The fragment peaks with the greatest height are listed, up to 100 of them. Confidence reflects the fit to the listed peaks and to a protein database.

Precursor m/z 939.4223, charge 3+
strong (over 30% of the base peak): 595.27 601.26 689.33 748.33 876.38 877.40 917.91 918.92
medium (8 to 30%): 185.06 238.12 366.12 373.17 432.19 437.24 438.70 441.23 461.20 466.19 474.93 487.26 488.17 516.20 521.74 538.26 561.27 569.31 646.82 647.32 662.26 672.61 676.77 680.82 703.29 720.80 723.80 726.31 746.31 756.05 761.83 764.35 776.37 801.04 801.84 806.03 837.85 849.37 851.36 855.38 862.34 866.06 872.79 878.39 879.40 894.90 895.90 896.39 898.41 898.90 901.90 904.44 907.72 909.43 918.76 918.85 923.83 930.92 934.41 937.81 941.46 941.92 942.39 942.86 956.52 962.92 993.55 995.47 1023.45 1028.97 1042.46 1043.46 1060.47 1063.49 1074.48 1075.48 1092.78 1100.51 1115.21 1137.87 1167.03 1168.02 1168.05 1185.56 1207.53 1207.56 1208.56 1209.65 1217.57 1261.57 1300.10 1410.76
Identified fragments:
y7: 851.36
b5: 601.26
b6 +F: 748.33
b7 +Q: 876.38
b9 +PS: 1060.47
b10 +F: 1207.53
b21++: 1167.03
b22++ +T: 1217.57
y3-NH3: 366.12
y4-H2O: 466.19
y10-H2O: 1074.48
y10-NH3: 1075.48
b9-H2O: 1042.46
b9-NH3: 1043.46
b22-H2O++: 1208.56
int PETL: 441.23
Candidate peptides:
1. C(cam)PETLFQPSFIGMESAGIHETTYNS (0.90)
Monoisotopic mass: 2815.2469 Da
Precursor mass error: -0.7 ppm
Bonds covered: 8 of 24
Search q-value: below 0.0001
Observed mass: 2815.245 Da
Termini: one end was not made by the enzyme

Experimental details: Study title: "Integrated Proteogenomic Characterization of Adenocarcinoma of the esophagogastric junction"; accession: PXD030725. Sample organism: Homo sapiens. Experimental condition: material: esophagogastric junction tissue. Digestion was done with trypsin. Instrument | autoflex.